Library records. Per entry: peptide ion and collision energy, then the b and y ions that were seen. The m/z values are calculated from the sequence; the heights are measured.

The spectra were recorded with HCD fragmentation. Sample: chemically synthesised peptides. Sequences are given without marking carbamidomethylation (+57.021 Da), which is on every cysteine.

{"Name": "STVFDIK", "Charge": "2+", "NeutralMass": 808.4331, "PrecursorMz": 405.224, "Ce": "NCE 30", "MZ": [722.408,621.361,522.292,375.224,311.184,260.197,189.087,147.113], "i": [114,923,775,232,39,1000,446,406], "assignment": ["y6","y5","y4","y3","y5++","y2","b2","y1"]}

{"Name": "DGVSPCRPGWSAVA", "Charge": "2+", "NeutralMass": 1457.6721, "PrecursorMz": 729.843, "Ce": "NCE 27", "MZ": [1286.631,1270.563,1199.526,1187.563,1112.494,1100.531,1003.478,926.415,843.447,772.341,687.346,685.320,635.785,600.267,594.285,556.751,550.769,456.209,359.156,347.193,272.124,260.160,189.123,173.056], "i": [16,496,103,538,225,1000,63,31,64,266,166,189,552,169,287,70,362,27,459,42,477,28,292,89], "assignment": ["y12","b12","b11","y11","b10","y10","y9","b9","y8","b7","y7","b13++","b12++","b11++","y11++","b10++","y10++","b5","b4","y4","b3","y3","y2","b2"]}

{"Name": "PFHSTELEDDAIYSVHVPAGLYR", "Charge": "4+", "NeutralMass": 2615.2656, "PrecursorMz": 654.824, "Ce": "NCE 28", "MZ": [1242.527,1171.490,1098.605,1056.463,941.436,912.505,902.947,838.426,812.394,780.912,775.446,723.399,699.310,687.880,678.309,676.378,639.995,631.338,621.767,586.249,579.325,570.267,559.286,549.806,528.735,506.290,471.222,469.219,458.922,456.756,421.228,406.701,382.187,350.158,338.692,175.119], "i": [108,47,45,32,80,125,191,432,237,287,146,240,292,522,45,760,42,1000,192,358,35,22,21,205,201,81,281,49,35,149,20,212,55,160,115,49], "assignment": ["b11","b10","y10","b9","b8","y8","y16++","y15++","b7","y14++","y7","y13++","b6","y12++","b12++","y6","y17+++","y11++","b11++","b10++","y5","b5","y15+++","y10++","b9++","y9++","b8++","b4","y12+++","y8++","y11+++","b7++","b3","b6++","y6++","y1"]}

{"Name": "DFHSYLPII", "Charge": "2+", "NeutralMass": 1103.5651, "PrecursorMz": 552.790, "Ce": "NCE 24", "MZ": [973.478,860.394,763.341,650.257,487.243,455.323,430.701,400.162,382.174,342.239,245.186,132.102], "i": [303,101,624,83,52,7,1000,20,32,197,43,297], "assignment": ["b8","b7","b6","b5","b8++","y4","b7++","b3","b6++","y3","y2","y1"]}

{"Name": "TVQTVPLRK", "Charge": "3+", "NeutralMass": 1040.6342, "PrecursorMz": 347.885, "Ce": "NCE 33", "MZ": [841.525,713.467,612.419,513.351,416.298,329.182,306.713,303.214,257.179,201.123,147.113], "i": [13,136,141,1000,160,69,13,57,204,149,365], "assignment": ["y7","y6","y5","y4","y3","b3","y5++","y2","y4++","b2","y1"]}

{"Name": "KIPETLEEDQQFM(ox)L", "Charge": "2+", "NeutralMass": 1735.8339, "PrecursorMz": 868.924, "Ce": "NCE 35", "MZ": [1311.643,1183.584,1055.526,940.499,811.456,682.413,656.325,592.296,569.329,528.266,468.282,426.206,279.137,242.186,132.102], "i": [142,169,198,127,105,108,64,76,76,40,87,295,1000,393,18], "assignment": ["b11","b10","b9","b8","b7","b6","b11++","b10++","b5","b9++","b4","y3","y2","b2","y1"]}

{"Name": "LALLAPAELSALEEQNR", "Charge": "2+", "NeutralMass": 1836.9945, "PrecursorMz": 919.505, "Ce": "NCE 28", "MZ": [1540.797,1427.713,1356.675,1259.623,1188.585,1059.543,1050.619,979.582,946.459,892.550,859.427,827.444,788.390,779.466,770.902,714.360,678.841,675.306,650.424,594.796,579.386,546.263,482.334,417.220,411.297,298.213,289.162,185.128,175.119], "i": [25,184,1000,33,50,89,6,10,144,17,67,10,64,26,9,111,260,68,8,2,11,50,183,28,142,424,15,102,10], "assignment": ["y14","y13","y12","y11","y10","y9","b11","b10","y8","b9","y7","y15++","y6","b8","y14++","y13++","y12++","y5","b7","y10++","b6","y4","b5","y3","b4","b3","y2","b2","y1"]}

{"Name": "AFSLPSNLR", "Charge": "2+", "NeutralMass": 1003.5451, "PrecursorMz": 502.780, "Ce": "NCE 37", "MZ": [933.515,786.447,699.415,586.331,489.278,402.246,306.145,293.669,288.203,219.113,175.119], "i": [13,534,96,1000,76,21,151,114,22,272,85], "assignment": ["y8","y7","y6","y5","y4","y3","b3","y5++","y2","b2","y1"]}

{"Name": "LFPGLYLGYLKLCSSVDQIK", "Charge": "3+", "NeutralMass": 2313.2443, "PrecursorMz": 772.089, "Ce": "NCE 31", "MZ": [1623.877,1510.793,1453.772,1290.709,1177.625,1101.087,1049.530,1028.035,1027.553,979.027,950.516,936.445,893.974,813.442,812.442,776.415,755.900,727.390,691.381,689.383,645.858,602.351,589.316,528.318,525.268,503.282,468.726,415.234,388.255,261.160,260.197,147.113], "i": [26,57,23,47,107,17,173,1000,813,307,142,226,417,126,343,127,467,96,9,51,76,45,117,24,14,68,17,14,88,252,64,87], "assignment": ["y14","y13","y12","y11","y10","y19++","y9","b18++","y18++","y17++","y16++","y8","y15++","b14++","y14++","y7","y13++","y12++","b6","y6","y11++","y5","y10++","b5","y9++","y4","y8++","b4","y3","b2","y2","y1"]}

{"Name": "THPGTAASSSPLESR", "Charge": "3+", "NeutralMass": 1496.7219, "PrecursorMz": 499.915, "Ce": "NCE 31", "MZ": [897.406,862.427,775.394,723.342,688.362,636.310,630.315,601.330,565.273,504.278,494.236,467.235,391.194,362.175,344.685,318.659,301.169,283.140,262.151,239.114,175.119], "i": [51,74,103,86,246,238,96,1000,190,163,162,95,151,84,95,139,614,47,125,324,387], "assignment": ["b10","y8","y7","b8","y6","b7","y13++","y5","b6","y4","b5","y9++","y3","b8++","y6++","b7++","y5++","b6++","y2","b2","y1"]}

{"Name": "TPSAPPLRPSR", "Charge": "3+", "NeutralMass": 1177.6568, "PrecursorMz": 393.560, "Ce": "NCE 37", "MZ": [822.494,725.442,628.389,539.312,490.785,447.269,411.751,363.224,359.204,199.108,175.119], "i": [55,130,16,77,979,345,1000,188,178,80,244], "assignment": ["y7","y6","y5","y10++","y9++","y8++","y7++","y6++","y3","b2","y1"]}

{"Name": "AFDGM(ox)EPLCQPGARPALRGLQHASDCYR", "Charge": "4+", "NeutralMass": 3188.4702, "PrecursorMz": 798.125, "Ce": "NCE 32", "MZ": [1206.532,1013.013,992.480,991.129,952.787,933.779,900.458,884.768,841.753,830.742,822.407,809.402,771.708,771.309,718.691,718.364,700.272,681.820,675.678,667.239,603.770,575.259,538.197,498.213,391.161,338.182,334.140,219.113,175.119], "i": [12,13,19,93,76,25,8,228,1000,11,44,61,95,11,45,40,12,4,98,10,4,10,18,104,15,7,34,81,38], "assignment": ["y10","y18++","b18++","y26+++","y25+++","y24+++","y15++","y23+++","y22+++","b23+++","y14++","y21+++","y20+++","y6","b20+++","y19+++","y5","y11++","y18+++","b6","y10++","y9++","b5","y3","b4","y2","b3","b2","y1"]}

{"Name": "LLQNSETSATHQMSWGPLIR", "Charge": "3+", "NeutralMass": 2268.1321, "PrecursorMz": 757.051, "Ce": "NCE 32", "MZ": [1325.678,1224.631,1087.572,1078.531,1021.989,959.513,957.960,900.939,857.422,828.473,792.901,742.377,741.441,612.819,555.361,498.340,355.234,227.175,175.119], "i": [317,504,733,160,143,1000,417,562,219,781,671,573,493,282,882,240,178,670,962], "assignment": ["y11","y10","y9","y19++","y18++","y8","y17++","y16++","y15++","y7","y14++","y13++","y6","y10++","y5","y4","b3","b2","y1"]}